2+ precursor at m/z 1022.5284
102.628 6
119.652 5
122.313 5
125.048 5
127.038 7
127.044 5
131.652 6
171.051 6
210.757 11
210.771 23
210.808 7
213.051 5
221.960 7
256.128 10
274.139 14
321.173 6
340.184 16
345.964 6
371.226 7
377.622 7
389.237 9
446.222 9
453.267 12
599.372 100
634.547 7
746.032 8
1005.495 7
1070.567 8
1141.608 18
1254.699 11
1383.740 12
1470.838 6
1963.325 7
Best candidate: SSVATNTELANNSGVPIEIK (probable, 90%)
PTMs: none
Error: -3.0 ppm
Share of listed intensity explained: 58%
Backbone bonds with an ion: 7 of 19
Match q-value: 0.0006
Protein: Stress response protein nst1-like (LOC116306919, A0A6P8J0C4)
Protein positions: 827-846
Neutral mass: 2043.042 Da
Residues whose order the peaks leave open: S1-V3, A4-T5, N6-T7, A10-V15, P16-I17, E18-K20
Peaks accounted for: 256.128 b3-H2O, 274.139 b3, 340.184 int. PIE, 371.226 y3-H2O, 389.237 y3, 446.222 b5, 453.267 int. PIEI, 599.372 y5, 1141.608 y11, 1254.699 y12, 1383.740 y13

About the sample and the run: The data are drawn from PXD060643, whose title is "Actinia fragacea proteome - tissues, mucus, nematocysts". Organism(s): Actinia fragacea. Sample conditions: extract: SDT buffer protein extract, trypsin digest. Digest: trypsin. Measurements were performed with Q Exactive HF as the instrument.